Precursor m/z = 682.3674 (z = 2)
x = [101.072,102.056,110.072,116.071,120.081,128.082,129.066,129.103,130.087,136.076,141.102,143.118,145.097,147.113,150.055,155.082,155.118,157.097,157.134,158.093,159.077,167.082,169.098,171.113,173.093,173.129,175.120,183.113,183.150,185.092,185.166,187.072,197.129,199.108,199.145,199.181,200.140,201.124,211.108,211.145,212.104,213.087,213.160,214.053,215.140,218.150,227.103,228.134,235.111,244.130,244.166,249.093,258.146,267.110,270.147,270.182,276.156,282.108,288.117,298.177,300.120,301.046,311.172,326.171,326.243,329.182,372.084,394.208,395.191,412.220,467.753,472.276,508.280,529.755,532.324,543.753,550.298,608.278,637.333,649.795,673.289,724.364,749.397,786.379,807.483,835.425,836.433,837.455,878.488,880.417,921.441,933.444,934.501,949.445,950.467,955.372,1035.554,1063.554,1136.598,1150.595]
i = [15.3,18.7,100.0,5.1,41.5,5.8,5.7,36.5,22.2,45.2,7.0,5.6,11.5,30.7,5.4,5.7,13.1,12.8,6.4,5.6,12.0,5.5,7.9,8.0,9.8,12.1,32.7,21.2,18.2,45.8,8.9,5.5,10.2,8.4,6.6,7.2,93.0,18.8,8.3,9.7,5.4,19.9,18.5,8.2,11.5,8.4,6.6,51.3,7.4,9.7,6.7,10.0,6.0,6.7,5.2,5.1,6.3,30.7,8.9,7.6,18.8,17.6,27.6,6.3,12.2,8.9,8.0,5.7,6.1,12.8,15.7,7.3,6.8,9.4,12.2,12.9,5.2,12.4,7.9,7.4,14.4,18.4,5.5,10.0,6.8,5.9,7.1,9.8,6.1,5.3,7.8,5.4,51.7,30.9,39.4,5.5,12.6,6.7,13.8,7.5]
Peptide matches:
* NLTTPLSSNFAAK (confidence 0.99)
Modified residues: none
Formula: C60H98N16O20
Calculated monoisotopic mass: 1362.7143 Da
Mass error: +4.3 ppm
Explained intensity: 34%
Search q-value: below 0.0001
Source protein: Receptor-type tyrosine-protein phosphatase (clr-1, H2KZM6)
Taxon: Caenorhabditis elegans
Measured neutral mass: 1362.720 Da
Stretches of unproven order: N1-L2, N9-A11
Peak identities:
147.11,y1
218.15,y2
550.30,y5
637.33,y6
724.36,y7
837.46,y8
934.50,y9
467.75,y9++
1035.55,y10
1136.60,y11
228.13,b2
329.18,b3
129.10,y1-H2O
130.09,y1-NH3
201.12,y2-NH3
211.11,b2-NH3
311.17,b3-H2O
412.22,b4-H2O
200.14,a2
298.18,int(PLS)
120.08,F immonium

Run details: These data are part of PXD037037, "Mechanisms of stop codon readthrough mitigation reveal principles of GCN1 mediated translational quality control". Species in the dataset: Caenorhabditis elegans and Homo sapiens. The peptides come from proteins digested with trypsin. Acquisition details: instrument Q Exactive HF, fragmentation HCD.